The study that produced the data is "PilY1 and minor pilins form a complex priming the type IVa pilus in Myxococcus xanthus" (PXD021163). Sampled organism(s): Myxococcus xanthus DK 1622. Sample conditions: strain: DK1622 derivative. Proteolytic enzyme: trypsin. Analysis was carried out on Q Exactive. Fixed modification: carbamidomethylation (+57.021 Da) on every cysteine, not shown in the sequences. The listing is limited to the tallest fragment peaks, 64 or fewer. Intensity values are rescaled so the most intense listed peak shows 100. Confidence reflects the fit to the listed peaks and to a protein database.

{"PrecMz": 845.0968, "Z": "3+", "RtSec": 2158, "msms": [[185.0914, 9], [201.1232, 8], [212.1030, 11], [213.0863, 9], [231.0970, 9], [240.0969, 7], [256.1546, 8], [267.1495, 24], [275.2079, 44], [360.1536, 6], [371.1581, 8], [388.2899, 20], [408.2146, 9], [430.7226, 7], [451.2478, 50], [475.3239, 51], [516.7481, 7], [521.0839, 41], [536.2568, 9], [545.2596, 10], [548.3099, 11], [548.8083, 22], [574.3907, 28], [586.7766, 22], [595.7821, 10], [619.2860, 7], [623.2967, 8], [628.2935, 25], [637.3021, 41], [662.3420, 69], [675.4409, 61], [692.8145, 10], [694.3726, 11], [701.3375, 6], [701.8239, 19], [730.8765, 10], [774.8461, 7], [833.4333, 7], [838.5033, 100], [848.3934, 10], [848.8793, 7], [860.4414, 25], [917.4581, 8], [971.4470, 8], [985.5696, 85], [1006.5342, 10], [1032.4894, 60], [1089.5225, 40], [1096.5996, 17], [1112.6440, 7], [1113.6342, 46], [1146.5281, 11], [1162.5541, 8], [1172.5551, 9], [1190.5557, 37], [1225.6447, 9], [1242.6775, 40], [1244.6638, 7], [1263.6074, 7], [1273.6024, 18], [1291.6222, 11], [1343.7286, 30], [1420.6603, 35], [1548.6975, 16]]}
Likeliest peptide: FFRPNPTGDGTTEQFYTVSIKK
Conf.: 99%
PTMs: none
Chemical formula: C116H173N29O35
Precursor error: +1.5 ppm
Matched intensity: 84%
Protein's organism: Myxococcus xanthus
Observed mass: 2532.269 Da
Residues whose order the peaks leave open: F1-R3, P4-N5, P6-T7
Peaks accounted for: 201.1232 internal TV | 212.1030 internal PN | 213.0863 internal TE-18 | 231.0970 internal TE | 267.1495 a2 | 275.2079 y2 | 371.1581 internal PTGD | 388.2899 y3 | 430.7226 b7^2 | 451.2478 b3 | 475.3239 y4 | 516.7481 b9^2 | 536.2568 b10-18^2 | 545.2596 b10^2 | 548.3099 y9-18^2 | 548.8083 y9-17^2 | 574.3907 y5 | 586.7766 b11-18^2 | 595.7821 b11^2 | 637.3021 b12-18^2 | 662.3420 b5 | 675.4409 y6 | 701.8239 b13-18^2 | 774.8461 b14^2 | 838.5033 y7 | 848.3934 b15^2 | 860.4414 b7 | 917.4581 b8 | 971.4470 b17-18^2 | 985.5696 y8 | 1032.4894 b9 | 1089.5225 b10 | 1096.5996 y9-17 | 1113.6342 y9 | 1172.5551 b11-18 | 1190.5557 b11 | 1225.6447 y10-17 | 1242.6775 y10 | 1263.6074 a12 | 1273.6024 b12-18 | 1291.6222 b12 | 1343.7286 y11 | 1420.6603 b13 | 1548.6975 b14